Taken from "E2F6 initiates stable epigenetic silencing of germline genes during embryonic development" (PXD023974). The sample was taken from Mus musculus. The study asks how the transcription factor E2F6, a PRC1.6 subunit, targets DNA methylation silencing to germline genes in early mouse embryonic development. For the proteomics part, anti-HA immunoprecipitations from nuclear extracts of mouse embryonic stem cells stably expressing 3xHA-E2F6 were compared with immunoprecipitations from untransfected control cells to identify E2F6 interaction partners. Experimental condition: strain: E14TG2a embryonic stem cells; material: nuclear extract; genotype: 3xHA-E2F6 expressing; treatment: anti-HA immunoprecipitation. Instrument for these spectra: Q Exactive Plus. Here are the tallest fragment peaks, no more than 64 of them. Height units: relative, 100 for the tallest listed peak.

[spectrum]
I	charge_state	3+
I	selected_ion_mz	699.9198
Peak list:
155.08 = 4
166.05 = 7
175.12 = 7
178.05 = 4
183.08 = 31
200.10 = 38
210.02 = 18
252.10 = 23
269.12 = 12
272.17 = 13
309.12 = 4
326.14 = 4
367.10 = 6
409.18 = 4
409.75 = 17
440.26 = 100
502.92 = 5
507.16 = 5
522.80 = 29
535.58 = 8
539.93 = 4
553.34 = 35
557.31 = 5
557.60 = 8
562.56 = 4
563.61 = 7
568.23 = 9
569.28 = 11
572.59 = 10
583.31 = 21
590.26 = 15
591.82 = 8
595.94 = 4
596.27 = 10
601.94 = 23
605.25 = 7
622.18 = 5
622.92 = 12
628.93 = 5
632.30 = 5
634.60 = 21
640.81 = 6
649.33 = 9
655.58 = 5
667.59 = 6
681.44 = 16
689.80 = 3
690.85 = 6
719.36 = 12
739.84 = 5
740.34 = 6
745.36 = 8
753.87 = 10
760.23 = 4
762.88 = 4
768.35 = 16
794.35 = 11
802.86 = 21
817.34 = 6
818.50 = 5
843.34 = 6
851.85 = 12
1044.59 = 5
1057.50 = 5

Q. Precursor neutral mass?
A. Take the m/z, subtract 1.00728, multiply what remains by 3, and you get 2096.738 Da.

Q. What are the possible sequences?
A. AQS(+79.97)GT(+79.97)DS(+79.97)S(+79.97)PEHKIPAPR
Certainty: confident
Close rivals: none in contention

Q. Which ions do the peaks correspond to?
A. [(175.12, "y1"), (272.17, "y2"), (440.26, "y4"), (553.34, "y5"), (681.44, "y6"), (818.50, "y7"), (409.75, "y7^2+"), (1044.59, "y9"), (522.80, "y9^2+"), (689.80, "y11^2+"), (200.10, "b2"), (367.10, "b3"), (557.31, "y10-H3PO4^2+"), (640.81, "y11-H3PO4^2+"), (817.34, "y14-H3PO4^2+"), (183.08, "b2-NH3"), (269.12, "b3-H3PO4"), (326.14, "b4-H3PO4"), (507.16, "b5-H3PO4"), (622.18, "b6-H3PO4")]

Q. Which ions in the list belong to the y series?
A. y1, y2, y4, y5, y6, y7, y9 and y11.